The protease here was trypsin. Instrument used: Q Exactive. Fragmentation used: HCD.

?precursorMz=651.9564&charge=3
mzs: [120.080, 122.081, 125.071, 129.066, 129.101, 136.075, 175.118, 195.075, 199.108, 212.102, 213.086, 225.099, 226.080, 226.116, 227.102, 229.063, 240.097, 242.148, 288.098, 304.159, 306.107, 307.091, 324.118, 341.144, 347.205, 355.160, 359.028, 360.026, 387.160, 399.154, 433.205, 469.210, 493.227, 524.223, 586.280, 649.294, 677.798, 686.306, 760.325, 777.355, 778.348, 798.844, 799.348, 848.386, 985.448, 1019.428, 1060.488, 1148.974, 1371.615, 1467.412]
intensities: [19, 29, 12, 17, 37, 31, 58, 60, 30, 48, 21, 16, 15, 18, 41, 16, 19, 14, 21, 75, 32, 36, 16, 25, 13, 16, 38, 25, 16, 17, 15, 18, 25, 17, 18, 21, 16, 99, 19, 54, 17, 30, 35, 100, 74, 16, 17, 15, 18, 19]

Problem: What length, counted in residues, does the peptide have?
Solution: 17 residues long.

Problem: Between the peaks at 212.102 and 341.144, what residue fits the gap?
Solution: The spacing comes out at 129.042. That corresponds to glutamate (E), residue mass 129.043.

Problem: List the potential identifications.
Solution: NPEQNPCSVHAQCIEER
Confidence: 99%

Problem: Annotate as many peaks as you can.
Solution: 175.12 = y1; 195.08 = b2-NH3; 199.11 = internal PE-CO; 212.10 = b2; 227.10 = internal PE; 288.10 = internal PCS; 304.16 = y2; 324.12 = b3-NH3; 341.14 = b3; 355.16 = internal PEQ; 433.21 = y3; 469.21 = b4; 493.23 = y8(2+); 524.22 = internal PCSVH; 586.28 = y10(2+); 649.29 = y5; 677.80 = y12-NH3(2+); 686.31 = y12(2+); 760.33 = y6-NH3; 777.36 = y6; 798.84 = y14-NH3(2+); 799.35 = y14-NH3(2+) 13C; 848.39 = y7; 985.45 = y8; 1371.62 = y12

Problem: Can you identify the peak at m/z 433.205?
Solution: m/z 433.205 is identified as y3, representing the last 3 residues (EER), charge 1+.

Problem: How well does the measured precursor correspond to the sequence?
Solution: Calculated m/z 651.9562 implies an error of +0.2 ppm.